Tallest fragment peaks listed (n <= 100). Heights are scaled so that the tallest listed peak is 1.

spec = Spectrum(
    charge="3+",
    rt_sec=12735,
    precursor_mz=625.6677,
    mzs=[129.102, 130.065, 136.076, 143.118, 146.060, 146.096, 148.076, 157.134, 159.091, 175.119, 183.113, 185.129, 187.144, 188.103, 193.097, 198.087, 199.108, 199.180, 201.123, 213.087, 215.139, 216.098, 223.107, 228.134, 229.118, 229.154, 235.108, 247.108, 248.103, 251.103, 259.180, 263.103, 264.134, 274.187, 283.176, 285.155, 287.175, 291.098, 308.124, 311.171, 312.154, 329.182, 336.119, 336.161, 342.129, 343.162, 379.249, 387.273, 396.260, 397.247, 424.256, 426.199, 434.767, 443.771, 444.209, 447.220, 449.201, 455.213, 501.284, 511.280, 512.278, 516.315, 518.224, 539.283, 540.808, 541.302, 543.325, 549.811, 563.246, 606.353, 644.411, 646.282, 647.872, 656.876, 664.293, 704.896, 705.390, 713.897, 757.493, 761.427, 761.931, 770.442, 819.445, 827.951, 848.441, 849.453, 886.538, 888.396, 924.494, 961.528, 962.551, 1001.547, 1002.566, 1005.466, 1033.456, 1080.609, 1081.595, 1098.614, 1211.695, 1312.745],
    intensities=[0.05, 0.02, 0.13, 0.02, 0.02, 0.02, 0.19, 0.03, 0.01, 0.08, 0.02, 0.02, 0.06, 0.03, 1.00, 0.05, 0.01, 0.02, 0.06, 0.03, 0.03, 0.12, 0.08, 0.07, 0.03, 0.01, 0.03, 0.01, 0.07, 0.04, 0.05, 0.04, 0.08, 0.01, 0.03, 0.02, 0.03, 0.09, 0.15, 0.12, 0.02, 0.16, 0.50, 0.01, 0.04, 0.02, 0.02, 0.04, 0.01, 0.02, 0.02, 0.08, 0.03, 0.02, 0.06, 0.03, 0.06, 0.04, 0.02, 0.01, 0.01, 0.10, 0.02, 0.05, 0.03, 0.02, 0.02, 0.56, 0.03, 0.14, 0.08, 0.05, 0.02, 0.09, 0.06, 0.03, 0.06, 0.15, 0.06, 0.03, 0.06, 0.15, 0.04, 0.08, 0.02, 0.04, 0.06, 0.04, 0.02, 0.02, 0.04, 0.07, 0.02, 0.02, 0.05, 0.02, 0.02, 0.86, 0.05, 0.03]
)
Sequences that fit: {"(+57.02)-YDLNTLPDELKELVR": "90%"}
Chemical formula: C83H135N21O28; Mass error: +1.5 ppm; Explained intensity: 78%; Bonds covered: 14 of 14
Annotated peaks: 136.076 imm Y; 175.119 y1; 187.144 internal-TL-CO; 188.103 internal-NT-CO; 193.097 a1; 198.087 internal-NT-H2O; 201.123 internal-DL-CO; 213.087 internal-PD; 215.139 internal-TL; 216.098 internal-NT; 228.134 internal-LN; 229.118 internal-DL; 274.187 y2; 308.124 a2; 311.171 internal-LNT-H2O; 329.182 internal-LNT; 336.119 b2; 342.129 internal-PDE; 343.162 internal-DLN; 379.249 y6(2+); 387.273 y3; 434.767 y7-H2O(2+); 443.771 y7(2+); 444.209 internal-DLNT; 449.201 b3; 455.213 internal-LPDE; 501.284 y8(2+); 516.315 y4; 540.808 y9-H2O(2+); 541.302 y9-NH3(2+); 549.811 y9(2+); 563.246 b4; 606.353 y10(2+); 644.411 y5; 646.282 b5-H2O; 647.872 y11-H2O(2+); 656.876 y11(2+); 664.293 b5; 704.896 y12-H2O(2+); 705.390 y12-NH3(2+); 713.897 y12(2+); 757.493 y6; 761.427 y13-H2O(2+); 761.931 y13-NH3(2+); 770.442 y13(2+); 819.445 y14-NH3(2+); 827.951 y14(2+); 886.538 y7; 1080.609 y9-H2O; 1081.595 y9-NH3; 1098.614 y9; 1211.695 y10; 1312.745 y11

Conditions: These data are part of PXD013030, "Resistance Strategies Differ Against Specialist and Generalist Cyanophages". Recorded for this sample: organism: Synechococcus; treatment: cyanophage infection. The protein sample was treated with trypsin for digestion. For these measurements the instrument was Q Exactive and fragmentation was done by HCD.